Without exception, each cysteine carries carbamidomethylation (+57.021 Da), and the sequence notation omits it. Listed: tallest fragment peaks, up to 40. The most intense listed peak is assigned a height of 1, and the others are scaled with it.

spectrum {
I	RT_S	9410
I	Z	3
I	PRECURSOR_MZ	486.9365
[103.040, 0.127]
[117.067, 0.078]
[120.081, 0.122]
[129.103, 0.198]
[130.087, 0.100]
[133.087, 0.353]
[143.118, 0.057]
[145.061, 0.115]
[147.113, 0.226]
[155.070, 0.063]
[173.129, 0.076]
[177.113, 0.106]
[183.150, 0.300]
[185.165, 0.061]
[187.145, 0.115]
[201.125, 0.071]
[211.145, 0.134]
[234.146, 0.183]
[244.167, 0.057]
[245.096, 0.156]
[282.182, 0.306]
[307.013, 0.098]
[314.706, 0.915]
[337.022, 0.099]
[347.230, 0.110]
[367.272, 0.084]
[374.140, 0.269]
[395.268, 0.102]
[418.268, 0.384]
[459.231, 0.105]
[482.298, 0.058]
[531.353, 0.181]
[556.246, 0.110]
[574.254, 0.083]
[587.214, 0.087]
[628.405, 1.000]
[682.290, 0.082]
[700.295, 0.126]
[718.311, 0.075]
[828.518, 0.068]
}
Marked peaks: 147.113 = y1, 234.146 = y2, 347.230 = y3, 418.268 = y4, 531.353 = y5, 628.405 = y6, 314.706 = y6++, 828.518 = y8, 145.061 = b2, 718.311 = b7, 129.103 = y1-H2O, 130.087 = y1-NH3, 201.125 = y4-NH3++, 700.295 = b7-H2O, 117.067 = a2, 183.150 = internal LP-CO, 211.145 = internal LP, 245.096 = internal PM[Oxidation], 282.182 = internal PIA, 374.140 = internal PM[Oxidation]E, 395.268 = internal LPIA, 482.298 = internal PIALS, 574.254 = internal PM[Oxidation]EIS
What it could be:
  GSPM[Oxidation]EISLPIALSK	99%
Modified residues: oxidation on M4; Elemental formula: C64H111N15O21S; Monoisotopic mass: 1457.7800 Da; Protein: Leukotriene A-4 hydrolase (LTA4H, P09960); Protein positions: 84-97; Organism: Homo sapiens

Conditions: Sample from Homo sapiens. Conditions of this sample: material: colorectal tissue, microdissected cells (FFPE); clinical group: cancer. Digestion was done with trypsin. The peptide ions were fragmented by HCD.